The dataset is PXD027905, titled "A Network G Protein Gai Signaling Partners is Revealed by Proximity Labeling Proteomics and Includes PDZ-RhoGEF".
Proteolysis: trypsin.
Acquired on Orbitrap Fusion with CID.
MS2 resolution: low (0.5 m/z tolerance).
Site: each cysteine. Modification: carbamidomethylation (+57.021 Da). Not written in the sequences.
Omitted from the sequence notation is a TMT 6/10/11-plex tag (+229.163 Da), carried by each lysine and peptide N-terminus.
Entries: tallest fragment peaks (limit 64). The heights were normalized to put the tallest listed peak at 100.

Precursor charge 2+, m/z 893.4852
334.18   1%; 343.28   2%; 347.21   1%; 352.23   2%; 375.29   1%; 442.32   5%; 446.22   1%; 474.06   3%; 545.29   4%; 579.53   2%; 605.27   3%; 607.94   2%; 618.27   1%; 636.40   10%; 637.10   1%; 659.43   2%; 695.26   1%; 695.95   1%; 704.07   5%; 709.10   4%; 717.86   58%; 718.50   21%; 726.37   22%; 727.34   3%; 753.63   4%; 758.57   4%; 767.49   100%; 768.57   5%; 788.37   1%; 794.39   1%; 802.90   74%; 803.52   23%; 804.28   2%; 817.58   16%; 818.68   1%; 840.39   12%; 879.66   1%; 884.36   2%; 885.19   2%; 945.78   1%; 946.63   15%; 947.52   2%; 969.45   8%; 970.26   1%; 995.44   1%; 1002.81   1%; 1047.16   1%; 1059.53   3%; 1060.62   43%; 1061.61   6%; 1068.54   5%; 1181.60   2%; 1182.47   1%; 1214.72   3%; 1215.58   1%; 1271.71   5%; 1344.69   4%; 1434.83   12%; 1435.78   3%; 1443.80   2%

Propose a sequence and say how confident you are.
LVYLVENPGGYVAY
Match probability: 99%

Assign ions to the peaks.
1060.62 is b7, 726.37 is y7, 718.50 is b4, 817.58 is b5, 946.63 is b6, 840.39 is y8, 1434.83 is b11, 969.45 is y9, 1061.61 is b7 13C, 442.32 is b2, 1271.71 is b10, 1068.54 is y10, 1344.69 is y12, 605.27 is b3, 727.34 is y7 13C, 1435.78 is b11 13C, 1214.72 is b9, 352.23 is y3, 947.52 is b6 13C, 818.68 is b5 13C, 970.26 is y9 13C, 1215.58 is b9 13C

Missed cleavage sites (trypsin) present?
Zero missed sites.

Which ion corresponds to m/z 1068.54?
m/z 1068.54 corresponds to y10, i.e. the last 10 residues (VENPGGYVAY), charge 1+.

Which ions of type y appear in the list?
y3, y7, y8, y9, y10 and y12.